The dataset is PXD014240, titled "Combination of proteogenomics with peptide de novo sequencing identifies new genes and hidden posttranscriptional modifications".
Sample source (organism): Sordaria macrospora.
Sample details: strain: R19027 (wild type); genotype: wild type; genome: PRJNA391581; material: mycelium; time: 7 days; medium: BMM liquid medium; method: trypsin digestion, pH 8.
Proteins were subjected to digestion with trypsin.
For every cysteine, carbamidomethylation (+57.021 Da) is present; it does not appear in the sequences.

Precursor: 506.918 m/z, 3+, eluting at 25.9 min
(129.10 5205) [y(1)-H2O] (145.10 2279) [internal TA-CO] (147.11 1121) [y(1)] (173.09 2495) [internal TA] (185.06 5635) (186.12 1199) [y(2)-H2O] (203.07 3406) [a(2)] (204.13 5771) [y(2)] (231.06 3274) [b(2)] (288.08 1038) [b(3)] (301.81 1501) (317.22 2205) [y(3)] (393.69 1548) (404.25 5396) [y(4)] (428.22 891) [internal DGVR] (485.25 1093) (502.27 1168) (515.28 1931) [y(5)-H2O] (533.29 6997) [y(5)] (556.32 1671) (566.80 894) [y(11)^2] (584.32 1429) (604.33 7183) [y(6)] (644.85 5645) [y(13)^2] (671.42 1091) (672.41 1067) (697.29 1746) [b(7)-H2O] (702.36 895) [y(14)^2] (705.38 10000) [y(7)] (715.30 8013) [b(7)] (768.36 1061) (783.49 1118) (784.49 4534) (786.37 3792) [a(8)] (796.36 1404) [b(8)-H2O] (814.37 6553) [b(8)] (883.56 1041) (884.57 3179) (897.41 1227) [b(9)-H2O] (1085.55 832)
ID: DDGVRDGVTAESLGK (0.99)
Mods: none
Chemical formula: C61H103N19O26
Theoretical neutral mass: 1517.7322 Da
Share of listed intensity explained: 76%
Backbone bonds with an ion: 12 of 14
From protein: acetyl-CoA C-acyltransferase (SMACR_03432, A0A8S8ZM99)
Taxon: Sordaria macrospora
Observed mass: 1517.732 Da
Residues whose order the peaks leave open: R5-G7